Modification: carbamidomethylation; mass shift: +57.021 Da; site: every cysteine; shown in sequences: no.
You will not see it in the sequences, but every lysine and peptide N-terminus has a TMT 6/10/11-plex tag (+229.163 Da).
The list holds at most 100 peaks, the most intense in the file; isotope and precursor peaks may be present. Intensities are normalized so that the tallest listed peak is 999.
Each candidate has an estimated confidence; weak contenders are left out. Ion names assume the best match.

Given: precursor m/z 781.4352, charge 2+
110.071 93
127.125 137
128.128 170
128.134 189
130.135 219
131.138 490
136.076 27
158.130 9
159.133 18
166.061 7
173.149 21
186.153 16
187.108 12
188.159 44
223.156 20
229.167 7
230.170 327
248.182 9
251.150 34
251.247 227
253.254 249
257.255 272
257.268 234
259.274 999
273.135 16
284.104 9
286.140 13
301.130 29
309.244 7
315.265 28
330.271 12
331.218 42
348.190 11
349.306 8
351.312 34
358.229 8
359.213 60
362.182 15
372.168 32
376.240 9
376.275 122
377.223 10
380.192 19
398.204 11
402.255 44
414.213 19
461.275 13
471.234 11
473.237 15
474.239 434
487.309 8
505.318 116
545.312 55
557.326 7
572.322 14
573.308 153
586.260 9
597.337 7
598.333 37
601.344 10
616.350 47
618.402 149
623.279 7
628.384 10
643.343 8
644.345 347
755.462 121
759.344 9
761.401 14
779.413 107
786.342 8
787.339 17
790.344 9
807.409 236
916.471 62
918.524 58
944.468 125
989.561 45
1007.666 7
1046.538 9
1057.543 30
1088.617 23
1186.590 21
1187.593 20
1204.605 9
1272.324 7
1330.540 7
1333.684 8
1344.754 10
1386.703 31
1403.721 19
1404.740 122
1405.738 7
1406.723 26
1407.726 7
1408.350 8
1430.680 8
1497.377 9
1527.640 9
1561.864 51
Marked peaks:
y1 +K 376.275
y2 +E 505.318
y3 +L 618.402
y4 +H 755.462
y5 +Y 918.524
y6 +A 989.561
b1 +E 359.213
b2 +D 474.239
b3 +V 573.308
b4 +A 644.345
b5 +Y 807.409
b6 +H 944.468
b7 +L 1057.543
b8 +E 1186.590
y2-18 487.309
a1 331.218
a3 545.312
a4 616.350
a5 779.413
a6 916.471
precursor 1561.864
int. HL-28 223.156
int. HL 251.150
int. YH-28 273.135
int. DVA 286.140
int. YH 301.130
int. HLE-18 362.182
int. AYH 372.168
int. HLE 380.192
int. YHL 414.213
int. VAYH 471.234
immonium H 110.071
immonium Y 136.076
cleaved tag 230.170
tag reporter 127.125
tag reporter 128.128
tag reporter 128.134
tag reporter 130.135
tag reporter 131.138
b8+i 1187.593
Possible identities:
  EDVAYHLEK, 99%
Modifications: only the fixed ones; Precursor error: +0.3 ppm; Backbone bonds with an ion: 8 of 8; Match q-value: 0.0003; Measured neutral mass: 1560.856 Da; Stretches of unproven order: none

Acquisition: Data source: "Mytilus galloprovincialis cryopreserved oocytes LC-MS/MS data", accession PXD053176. In terms of species, the sample is from Mytilus galloprovincialis. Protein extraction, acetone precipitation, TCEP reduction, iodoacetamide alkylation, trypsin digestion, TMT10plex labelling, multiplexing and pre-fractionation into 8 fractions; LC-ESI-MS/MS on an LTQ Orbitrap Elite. Conditions of this sample: material: oocytes; multiplexed conditions: seawater control, DMSO 1.5 M, ethylene glycol 1.5 M, each cryoprotectant with flash freezing or monitored slow freezing; fraction: 3. Proteolysis was carried out with trypsin. Recorded on LTQ Orbitrap Elite.